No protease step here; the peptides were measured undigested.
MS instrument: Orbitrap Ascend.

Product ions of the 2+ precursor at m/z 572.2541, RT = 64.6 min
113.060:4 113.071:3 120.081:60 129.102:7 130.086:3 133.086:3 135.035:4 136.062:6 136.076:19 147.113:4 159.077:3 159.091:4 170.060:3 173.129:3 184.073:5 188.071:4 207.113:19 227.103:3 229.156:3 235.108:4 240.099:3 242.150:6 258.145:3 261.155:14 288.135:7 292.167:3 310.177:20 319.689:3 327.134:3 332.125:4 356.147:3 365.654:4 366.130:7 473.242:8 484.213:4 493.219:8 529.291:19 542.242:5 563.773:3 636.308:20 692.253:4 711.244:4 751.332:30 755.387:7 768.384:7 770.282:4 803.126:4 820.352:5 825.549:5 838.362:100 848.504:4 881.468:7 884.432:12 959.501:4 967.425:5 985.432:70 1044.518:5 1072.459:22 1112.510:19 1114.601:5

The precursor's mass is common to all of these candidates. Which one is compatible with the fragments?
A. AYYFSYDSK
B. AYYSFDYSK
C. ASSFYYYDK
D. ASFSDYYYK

ASFSDYYYK, candidate D.

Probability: 99%
Matched peaks: 147.11: y1 | 310.18: y2 | 473.24: y3 | 636.31: y4 | 751.33: y5 | 838.36: y6 | 985.43: y7 | 493.22: y7++ | 1072.46: y8 | 159.08: b2 | 129.10: y1-H2O | 130.09: y1-NH3 | 292.17: y2-H2O | 820.35: y6-H2O | 967.43: y7-H2O | 484.21: y7-H2O++ | 288.14: b3-H2O | 207.11: internal SF-CO | 235.11: internal SF | 327.13: internal YY | 366.13: internal SDY | 120.08: immonium F | 136.08: immonium Y